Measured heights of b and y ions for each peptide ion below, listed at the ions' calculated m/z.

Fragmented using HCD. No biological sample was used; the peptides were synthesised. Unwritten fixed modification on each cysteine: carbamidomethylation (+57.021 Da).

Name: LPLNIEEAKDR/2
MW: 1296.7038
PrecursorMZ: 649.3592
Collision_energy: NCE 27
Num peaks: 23
175.1190 11 y1
211.1441 16 b2
290.1459 3 y2
324.2282 5 b3
374.1852 1 y6++
418.2408 2 y3
438.2711 11 b4
487.7487 6 y8++
489.2780 6 y4
544.2908 12 y9++
551.3552 5 b5
592.8171 100 y10++
618.3206 7 y5
680.3978 2 b6
747.3632 24 y6
809.4404 1 b7
860.4472 12 y7
880.4775 1 b8
974.4902 22 y8
1008.5724 1 b9
1087.5742 18 y9
1123.5994 4 b10
1184.6270 4 y10

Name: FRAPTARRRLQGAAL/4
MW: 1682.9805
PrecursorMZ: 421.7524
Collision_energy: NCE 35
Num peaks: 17
132.1019 60 y1
203.1390 9 y2
304.1768 4 b2
371.5565 2 b9+++
375.2139 3 b3
400.7299 3 b7++
409.2511 1 b10+++
437.2652 3 y12+++
451.9373 5 b11+++
460.9443 4 y13+++
470.9445 49 b12+++
478.7805 2 b8++
494.6235 100 b13+++
518.3026 46 b14+++
655.3942 1 y12++
705.9131 3 b12++
741.4316 4 b13++

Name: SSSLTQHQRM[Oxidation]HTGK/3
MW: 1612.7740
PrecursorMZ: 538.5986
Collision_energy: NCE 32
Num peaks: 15
147.1128 9 y1
175.0713 26 b2
204.1343 5 y2
262.1034 5 b3
305.1819 6 y3
437.2216 4 y7++
442.2408 3 y4
505.7511 10 y8++
513.2598 4 b9++
569.7803 11 y9++
620.3042 50 y10++
655.3069 3 b11++
676.8463 32 y11++
720.3622 100 y12++
763.8782 23 y13++

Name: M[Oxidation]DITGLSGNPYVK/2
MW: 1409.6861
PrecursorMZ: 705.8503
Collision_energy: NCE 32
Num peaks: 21
147.1128 10 y1
246.1812 11 y2
263.0696 100 b2
376.1537 88 b3
409.2445 3 y3
439.2425 1 y8++
477.2014 11 b4
506.2973 59 y4
534.2228 8 b5
620.3402 5 y5
647.3069 3 b6
677.3617 18 y6
734.3389 1 b7
764.3937 46 y7
791.3604 1 b8
877.4778 13 y8
905.4033 3 b9
934.4993 55 y9
1035.5470 82 y10
1148.6310 11 y11
1263.6580 4 y12

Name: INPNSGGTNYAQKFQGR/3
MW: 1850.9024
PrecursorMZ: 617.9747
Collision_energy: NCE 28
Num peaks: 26
175.1190 3 y1
228.1343 21 b2
232.1404 3 y2
318.1848 1 y5++
360.1990 4 y3
382.2141 1 y6++
417.7327 1 y7++
499.2643 2 y8++
507.2674 10 y4
526.2620 1 b5
556.2858 2 y9++
606.8096 2 y10++
663.8311 20 y12++
707.3471 39 y13++
746.8626 1 b14++
763.4210 7 y6
764.3686 29 y14++
812.8950 100 y15++
834.4581 6 y7
869.9164 4 y16++
997.5214 3 y8
1111.5643 2 y9
1212.6119 1 y10
1269.6334 1 y11
1326.6549 1 y12
1413.6870 2 y13

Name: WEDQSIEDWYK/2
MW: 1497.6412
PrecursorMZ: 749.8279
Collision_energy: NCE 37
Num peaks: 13
147.1128 52 y1
310.1761 100 y2
316.1292 36 b2
431.1561 55 b3
496.2554 86 y3
559.2147 2 b4
611.2824 61 y4
740.3250 57 y5
853.4091 28 y6
940.4411 41 y7
1068.4996 7 y8
1183.5266 26 y9
1312.5692 14 y10